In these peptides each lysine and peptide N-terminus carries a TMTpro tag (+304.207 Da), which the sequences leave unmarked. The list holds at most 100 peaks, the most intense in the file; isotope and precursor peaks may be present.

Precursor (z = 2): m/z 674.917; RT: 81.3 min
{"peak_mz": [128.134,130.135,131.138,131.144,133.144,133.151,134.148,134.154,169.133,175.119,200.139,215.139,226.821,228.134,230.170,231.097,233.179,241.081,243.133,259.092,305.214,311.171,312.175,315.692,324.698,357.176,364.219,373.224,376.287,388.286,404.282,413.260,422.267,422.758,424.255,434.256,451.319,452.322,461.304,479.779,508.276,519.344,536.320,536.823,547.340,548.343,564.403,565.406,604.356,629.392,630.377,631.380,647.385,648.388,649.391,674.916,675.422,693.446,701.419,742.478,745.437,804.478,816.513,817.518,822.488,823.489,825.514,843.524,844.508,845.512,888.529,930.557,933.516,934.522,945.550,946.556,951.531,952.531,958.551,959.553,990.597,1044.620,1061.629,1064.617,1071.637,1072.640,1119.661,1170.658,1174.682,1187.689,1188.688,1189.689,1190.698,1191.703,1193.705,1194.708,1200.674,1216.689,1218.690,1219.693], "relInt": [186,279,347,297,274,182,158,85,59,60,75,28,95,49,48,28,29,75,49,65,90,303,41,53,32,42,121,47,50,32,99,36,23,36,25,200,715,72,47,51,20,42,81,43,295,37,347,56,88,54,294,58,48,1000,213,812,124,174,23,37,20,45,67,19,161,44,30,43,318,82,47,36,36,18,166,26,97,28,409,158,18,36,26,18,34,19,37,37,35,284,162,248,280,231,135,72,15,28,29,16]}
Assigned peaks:
mz,ion
175.119,y1
888.529,y8
945.550,y9
404.282,b1
461.304,b2
629.392,b4
742.478,b5
843.524,b6
990.597,b7
1061.629,b8
825.514,b6-H2O
376.287,a1
674.916,parent++
305.214,intact tag
128.134,reporter
130.135,reporter
131.138,reporter
131.144,reporter
133.144,reporter
133.151,reporter
134.148,reporter
134.154,reporter
675.422,parent++ isotope
946.556,y9 isotope
Call: VGPALTFALR
Match probability: 90%
PTMs: only the fixed ones | Molecular formula: C57[13C]7H106N14[15N]2O15 | Monoisotopic mass: 1347.8199 Da | Cleavages seen: 8 of 9 | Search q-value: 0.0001 | Precursor neutral mass: 1347.819 Da | Residues whose order the peaks leave open: P3-A4
Probable second peptide in the scan: EITPVNIEEELK [z=3] - y1 451.319, b2 547.340, y2 564.403, b3 648.388, y3 693.446, b4 745.437, y4 822.488, b5 844.508, y5 951.531, b6 958.551, y6 1064.617, b7 1071.637, b8 1200.674

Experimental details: Digest: trypsin. The experiment used Orbitrap Fusion Lumos as its mass spectrometer.